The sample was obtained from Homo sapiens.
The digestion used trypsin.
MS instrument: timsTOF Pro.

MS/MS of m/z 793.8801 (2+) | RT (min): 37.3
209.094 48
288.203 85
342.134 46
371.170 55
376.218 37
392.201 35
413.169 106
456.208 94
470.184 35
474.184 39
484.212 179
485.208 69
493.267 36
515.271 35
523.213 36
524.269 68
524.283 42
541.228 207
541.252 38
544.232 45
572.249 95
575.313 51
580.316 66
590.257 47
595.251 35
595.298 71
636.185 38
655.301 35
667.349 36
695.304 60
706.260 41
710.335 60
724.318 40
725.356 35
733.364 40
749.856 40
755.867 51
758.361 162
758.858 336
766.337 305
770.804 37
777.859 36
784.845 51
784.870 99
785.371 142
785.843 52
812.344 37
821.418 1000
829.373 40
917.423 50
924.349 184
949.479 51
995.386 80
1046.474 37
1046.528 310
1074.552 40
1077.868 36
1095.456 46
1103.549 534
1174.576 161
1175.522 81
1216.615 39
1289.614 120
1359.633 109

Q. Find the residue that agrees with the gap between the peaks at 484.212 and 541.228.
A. A residue mass of 57.021, that of glycine (G), matches the observed gap of 57.016.

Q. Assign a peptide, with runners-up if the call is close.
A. APEDAGPQPGSYEIR (99%)

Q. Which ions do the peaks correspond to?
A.
288.20  y2
580.32  y4
667.35  y5
821.42  y7
949.48  y8
1046.53  y9
1103.55  y10
1174.58  y11
1289.61  y12
758.36  y14++
413.17  b4
484.21  b5
541.23  b6
766.34  b8
749.86  y14-NH3++
523.21  b6-H2O
456.21  a5
784.87  p-H2O++
785.37  p-NH3++

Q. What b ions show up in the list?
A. b4, b5, b6 and b8.

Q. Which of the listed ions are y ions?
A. y2, y4, y5, y7, y8, y9, y10, y11, y12 and y14.

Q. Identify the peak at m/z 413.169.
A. m/z 413.169, ion b4, the first 4 residues (APED), charge 1+.